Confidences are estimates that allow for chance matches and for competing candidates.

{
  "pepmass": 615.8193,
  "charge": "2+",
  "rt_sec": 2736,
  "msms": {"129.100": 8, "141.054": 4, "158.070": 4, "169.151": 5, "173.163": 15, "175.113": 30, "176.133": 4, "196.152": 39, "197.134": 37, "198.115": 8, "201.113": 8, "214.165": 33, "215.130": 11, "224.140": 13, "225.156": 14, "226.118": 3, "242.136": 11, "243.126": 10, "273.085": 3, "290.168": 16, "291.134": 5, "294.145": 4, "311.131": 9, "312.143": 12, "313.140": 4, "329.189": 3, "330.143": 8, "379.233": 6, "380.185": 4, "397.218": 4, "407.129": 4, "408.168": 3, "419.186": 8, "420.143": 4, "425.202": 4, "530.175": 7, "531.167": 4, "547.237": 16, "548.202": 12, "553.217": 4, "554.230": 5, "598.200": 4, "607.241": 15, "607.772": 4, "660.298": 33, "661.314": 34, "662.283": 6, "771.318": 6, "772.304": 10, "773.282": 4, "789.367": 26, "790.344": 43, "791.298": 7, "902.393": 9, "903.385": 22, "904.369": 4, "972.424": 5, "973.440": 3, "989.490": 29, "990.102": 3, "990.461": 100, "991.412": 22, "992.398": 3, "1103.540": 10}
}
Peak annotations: 175.11 (y1), 419.19 (y3), 547.24 (y4), 789.37 (y6), 989.49 (y8), 329.19 (b3), 972.42 (y8-NH3), 224.14 (b2-H2O), 312.14 (b3-NH3), 973.44 (y8-NH3 isotope)
Peptide matches:
1. QLSLELQEDR, probability 0.99
Chemical formula: C51H87N15O20 | Theoretical neutral mass: 1229.6252 Da | Error: -0.9 ppm | Share of listed intensity explained: 18% | Bond coverage: 6 of 9 | Observed mass: 1229.624 Da

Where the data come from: The digestion used trypsin. The fragments were produced by HCD.